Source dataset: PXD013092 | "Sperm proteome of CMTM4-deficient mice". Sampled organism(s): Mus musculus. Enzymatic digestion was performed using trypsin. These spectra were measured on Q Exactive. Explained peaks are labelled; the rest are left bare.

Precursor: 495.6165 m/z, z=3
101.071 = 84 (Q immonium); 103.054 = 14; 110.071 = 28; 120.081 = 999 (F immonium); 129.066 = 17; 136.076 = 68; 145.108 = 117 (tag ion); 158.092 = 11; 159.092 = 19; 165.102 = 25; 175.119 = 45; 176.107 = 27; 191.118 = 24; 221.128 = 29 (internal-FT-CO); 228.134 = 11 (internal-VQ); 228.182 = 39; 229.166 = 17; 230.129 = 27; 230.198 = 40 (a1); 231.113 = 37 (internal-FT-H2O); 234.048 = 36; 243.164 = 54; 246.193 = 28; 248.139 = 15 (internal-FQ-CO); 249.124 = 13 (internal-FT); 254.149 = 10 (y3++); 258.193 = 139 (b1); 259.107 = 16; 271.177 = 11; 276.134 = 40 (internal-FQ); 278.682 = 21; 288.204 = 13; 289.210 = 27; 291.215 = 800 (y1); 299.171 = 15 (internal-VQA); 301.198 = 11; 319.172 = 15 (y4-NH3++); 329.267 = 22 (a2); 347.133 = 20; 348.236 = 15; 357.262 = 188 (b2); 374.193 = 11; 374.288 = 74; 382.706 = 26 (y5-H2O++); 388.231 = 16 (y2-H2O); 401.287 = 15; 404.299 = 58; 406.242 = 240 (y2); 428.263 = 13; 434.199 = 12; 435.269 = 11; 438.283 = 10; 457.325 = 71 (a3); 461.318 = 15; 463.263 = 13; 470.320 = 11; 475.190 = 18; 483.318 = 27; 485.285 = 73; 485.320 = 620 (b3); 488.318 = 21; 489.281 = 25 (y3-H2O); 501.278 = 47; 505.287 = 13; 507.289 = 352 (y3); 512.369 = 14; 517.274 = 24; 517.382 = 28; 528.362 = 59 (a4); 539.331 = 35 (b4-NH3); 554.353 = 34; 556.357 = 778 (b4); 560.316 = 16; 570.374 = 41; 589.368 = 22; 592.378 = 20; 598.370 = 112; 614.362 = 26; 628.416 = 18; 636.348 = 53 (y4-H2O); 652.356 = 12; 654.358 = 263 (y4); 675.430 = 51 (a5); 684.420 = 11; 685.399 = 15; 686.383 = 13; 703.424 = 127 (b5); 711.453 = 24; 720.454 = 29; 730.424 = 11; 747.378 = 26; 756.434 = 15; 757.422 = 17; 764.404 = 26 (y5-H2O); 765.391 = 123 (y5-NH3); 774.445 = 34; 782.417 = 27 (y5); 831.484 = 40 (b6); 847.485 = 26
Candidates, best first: {"(itraq4)-LVQAFQFTDK(itraq4)": "very high, 99%"}
Elemental formula: C64[13C]6H109N15[15N]2O18
Share of listed intensity explained: 77%
Protein's organism: Mus musculus
Stretches of unproven order: none